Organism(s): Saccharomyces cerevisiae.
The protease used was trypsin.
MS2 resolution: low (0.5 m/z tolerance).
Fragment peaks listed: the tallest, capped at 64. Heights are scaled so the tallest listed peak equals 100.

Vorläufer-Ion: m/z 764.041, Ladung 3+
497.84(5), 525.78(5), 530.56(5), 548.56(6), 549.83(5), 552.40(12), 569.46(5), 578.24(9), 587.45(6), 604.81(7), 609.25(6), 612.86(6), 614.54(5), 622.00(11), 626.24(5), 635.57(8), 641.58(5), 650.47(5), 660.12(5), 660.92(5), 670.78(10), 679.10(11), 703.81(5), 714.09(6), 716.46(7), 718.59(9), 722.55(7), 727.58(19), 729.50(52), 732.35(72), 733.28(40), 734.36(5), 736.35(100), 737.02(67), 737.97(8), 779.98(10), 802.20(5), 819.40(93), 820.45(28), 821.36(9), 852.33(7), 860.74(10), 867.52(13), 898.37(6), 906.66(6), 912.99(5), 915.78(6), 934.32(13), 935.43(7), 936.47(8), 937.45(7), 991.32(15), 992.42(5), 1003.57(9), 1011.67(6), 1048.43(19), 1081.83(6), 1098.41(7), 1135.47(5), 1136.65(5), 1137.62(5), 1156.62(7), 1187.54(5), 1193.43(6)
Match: KRPTSPSISGSGSGGN[Deamidated]SPSSSAGAR (98%)
PTMs: deamidation on N16 | Molecular formula: C90H152N32O38 | Source protein: Serine/threonine-protein kinase PTK2/STK2 (PTK2, P47116) | Organism: Saccharomyces cerevisiae | Measured neutral mass: 2289.101 Da
Identified fragments:
y8: 732.35
y9: 819.40
y10: 934.32
y11: 991.32
y12: 1048.43
y13: 1135.47
y20++: 860.74
y23++: 1003.57
b8: 867.52
b10: 1011.67
b11++: 549.83
b12++: 578.24
b13++: 622.00
b15++: 679.10
b17++: 779.98
b5-H2O: 552.40
b9-H2O: 936.47
b12-H2O: 1137.62
b16-H2O++: 727.58
b16++ or b7-H2O: 736.35
y8 M+1: 733.28
y9 M+1: 820.45
y10 M+1: 935.43
y11 M+1: 992.42